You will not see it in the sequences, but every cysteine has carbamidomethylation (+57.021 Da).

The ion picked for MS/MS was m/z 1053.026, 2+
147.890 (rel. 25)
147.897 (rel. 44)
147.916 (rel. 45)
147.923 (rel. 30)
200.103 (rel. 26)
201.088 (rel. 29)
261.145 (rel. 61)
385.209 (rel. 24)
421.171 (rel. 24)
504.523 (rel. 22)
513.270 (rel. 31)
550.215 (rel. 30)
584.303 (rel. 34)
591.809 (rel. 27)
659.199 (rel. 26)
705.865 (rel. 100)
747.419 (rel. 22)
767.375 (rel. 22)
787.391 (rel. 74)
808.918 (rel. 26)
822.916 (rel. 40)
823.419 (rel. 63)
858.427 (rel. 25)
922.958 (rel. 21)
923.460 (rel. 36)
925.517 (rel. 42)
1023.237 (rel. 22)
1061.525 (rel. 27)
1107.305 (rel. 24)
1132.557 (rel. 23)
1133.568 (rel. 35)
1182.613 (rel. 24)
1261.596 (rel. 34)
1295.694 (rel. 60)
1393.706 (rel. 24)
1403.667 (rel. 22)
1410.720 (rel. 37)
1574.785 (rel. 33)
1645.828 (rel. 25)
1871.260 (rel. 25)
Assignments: y2 261.145, b2 200.103, b5 513.270, b6 584.303, b10 925.517, b12 1182.613, b12(2+) 591.809, b13 1295.694, b14 1410.720, b14(2+) 705.865, b15(2+) 787.391, b16(2+) 822.916, b17(2+) 858.427, b18(2+) 922.958, y11-18 1261.596, b14-17 1393.706, int. EA 201.088, int. IEAA 385.209, int. DYAA 421.171, b16(2+)+i 823.419, b18(2+)+i 923.460
Top hit: AQIEAAGGKVQEIDYAAEIE 99%
Elemental formula: C91H145N23O34
Calculated monoisotopic mass: 2104.0324 Da
Matched intensity: 61%
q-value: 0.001
Protein: Large ribosomal subunit protein uL15 (rplO, Q3ZZQ5)
Organism: Dehalococcoides mccartyi
Precursor neutral mass: 2104.037 Da

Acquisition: The sample comes from Dehalococcoides mccartyi CBDB1. Urea lysis with freeze/thaw and sonication, DTT/IAA, trypsin digestion, C18 desalting; acetyl-lysine peptides enriched with PTMScan antibody beads; nanoLC C18 100 min gradient, Orbitrap Fusion or Q Exactive HF, HCD data-dependent acquisition. The sample: strain: CBDB1; material: cells; medium: carbonate-buffered synthetic medium with acetate, hydrogen and 1,2,3-trichlorobenzene. The digesting enzyme was trypsin.